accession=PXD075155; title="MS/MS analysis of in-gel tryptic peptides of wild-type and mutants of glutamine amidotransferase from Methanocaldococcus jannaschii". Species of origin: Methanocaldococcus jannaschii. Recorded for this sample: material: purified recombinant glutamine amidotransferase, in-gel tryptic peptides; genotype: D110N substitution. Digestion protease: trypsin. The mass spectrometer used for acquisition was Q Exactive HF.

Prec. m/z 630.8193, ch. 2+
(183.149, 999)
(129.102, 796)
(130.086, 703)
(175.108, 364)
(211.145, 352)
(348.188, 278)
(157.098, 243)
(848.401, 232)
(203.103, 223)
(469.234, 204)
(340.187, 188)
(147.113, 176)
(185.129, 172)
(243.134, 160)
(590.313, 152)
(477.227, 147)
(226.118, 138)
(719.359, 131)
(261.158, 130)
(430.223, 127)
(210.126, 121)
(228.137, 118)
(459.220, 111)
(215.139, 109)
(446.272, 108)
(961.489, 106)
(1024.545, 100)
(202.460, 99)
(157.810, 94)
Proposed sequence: TTPLEEIESNK
How sure: 99%
Theoretical neutral mass: 1259.6245 Da | Mass error: -0.4 ppm | Observed mass: 1259.624 Da | Specificity: one end was not made by the enzyme
Identified fragments: 129.102 = y1-H2O, 130.086 = y1-NH3, 147.113 = y1, 175.108 = a2, 183.149 = internal PL-CO, 203.103 = b2, 211.145 = internal PL, 215.139 = internal LE-CO, 243.134 = internal LE, 261.158 = y2, 340.187 = internal PLE, 348.188 = y3, 459.220 = y4-H2O, 477.227 = y4, 590.313 = y5, 719.359 = y6, 848.401 = y7, 961.489 = y8